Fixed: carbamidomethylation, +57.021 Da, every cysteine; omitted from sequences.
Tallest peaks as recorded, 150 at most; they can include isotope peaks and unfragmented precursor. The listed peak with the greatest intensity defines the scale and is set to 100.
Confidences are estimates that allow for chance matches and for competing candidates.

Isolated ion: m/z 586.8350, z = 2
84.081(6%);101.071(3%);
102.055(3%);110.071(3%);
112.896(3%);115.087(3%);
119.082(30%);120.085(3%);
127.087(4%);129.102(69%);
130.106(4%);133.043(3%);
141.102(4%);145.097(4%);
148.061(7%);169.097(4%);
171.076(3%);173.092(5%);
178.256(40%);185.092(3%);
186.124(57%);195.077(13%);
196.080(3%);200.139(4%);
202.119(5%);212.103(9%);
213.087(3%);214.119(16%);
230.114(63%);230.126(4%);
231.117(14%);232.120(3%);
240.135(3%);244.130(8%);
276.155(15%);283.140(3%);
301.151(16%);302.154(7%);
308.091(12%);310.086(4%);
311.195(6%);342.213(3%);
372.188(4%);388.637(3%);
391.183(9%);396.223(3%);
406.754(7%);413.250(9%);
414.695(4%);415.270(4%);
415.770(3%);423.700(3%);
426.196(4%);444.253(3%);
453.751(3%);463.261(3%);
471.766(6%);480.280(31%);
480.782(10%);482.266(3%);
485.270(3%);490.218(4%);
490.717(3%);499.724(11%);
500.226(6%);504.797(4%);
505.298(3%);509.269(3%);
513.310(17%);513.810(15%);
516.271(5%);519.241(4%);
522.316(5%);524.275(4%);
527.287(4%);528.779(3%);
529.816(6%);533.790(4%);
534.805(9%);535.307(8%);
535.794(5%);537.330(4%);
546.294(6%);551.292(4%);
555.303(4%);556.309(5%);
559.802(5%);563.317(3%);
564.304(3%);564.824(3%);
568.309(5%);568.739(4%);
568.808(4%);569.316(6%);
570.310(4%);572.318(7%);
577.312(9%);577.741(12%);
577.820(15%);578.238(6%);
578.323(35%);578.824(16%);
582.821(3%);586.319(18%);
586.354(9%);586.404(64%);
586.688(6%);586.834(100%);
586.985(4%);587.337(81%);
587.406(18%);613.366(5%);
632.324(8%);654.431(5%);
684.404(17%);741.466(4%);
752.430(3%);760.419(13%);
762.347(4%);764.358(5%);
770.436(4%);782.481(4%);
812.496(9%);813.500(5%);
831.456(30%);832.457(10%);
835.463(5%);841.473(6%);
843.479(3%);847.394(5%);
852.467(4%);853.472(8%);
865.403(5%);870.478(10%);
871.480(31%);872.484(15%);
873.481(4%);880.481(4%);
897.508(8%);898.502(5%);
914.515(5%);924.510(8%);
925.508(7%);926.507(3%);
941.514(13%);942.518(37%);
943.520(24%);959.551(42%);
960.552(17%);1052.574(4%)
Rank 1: NVKAKIQDKE
Confidence in the match: 99%
Mass error: -0.5 ppm
Explained intensity: 42%
Bonds covered: 9 of 9
Neutral mass: 1171.655 Da
Fragment ions: 148.061 is y(1) | 276.155 is y(2) | 391.183 is y(3) | 519.241 is y(4) | 632.324 is y(5) | 760.419 is y(6) | 831.456 is y(7) | 959.551 is y(8) | 480.280 is y(8) 2+ | 529.816 is y(9) 2+ | 214.119 is b(2) | 342.213 is b(3) | 413.250 is b(4) | 654.431 is b(6) | 782.481 is b(7) | 897.508 is b(8) | 513.310 is b(9) 2+ | 942.518 is y(8)-NH3 | 471.766 is y(8)-NH3 2+ | 396.223 is b(4)-NH3 | 880.481 is b(8)-NH3 | 504.797 is b(9)-NH3 2+ | 186.124 is a(2) | 578.323 is p-NH3 2+ | 586.834 is p 2+ | 372.188 is int. QDK | 485.270 is int. KIQD | 84.081 is K-NH3 immonium | 101.071 is Q immonium | 102.055 is E immonium | 480.782 is y(8) 2+ isotope | 505.298 is b(9)-NH3 2+ isotope | 513.810 is b(9) 2+ isotope | 578.824 is p-NH3 2+ isotope | 587.337 is p 2+ isotope | 832.457 is y(7) isotope | 943.520 is y(8)-NH3 isotope | 960.552 is y(8) isotope

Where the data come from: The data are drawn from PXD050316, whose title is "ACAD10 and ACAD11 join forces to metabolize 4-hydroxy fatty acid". The specimen is from Homo sapiens. Digestion was done with Glu-C. Fragmentation was carried out by HCD, with Orbitrap Fusion Lumos as the instrument.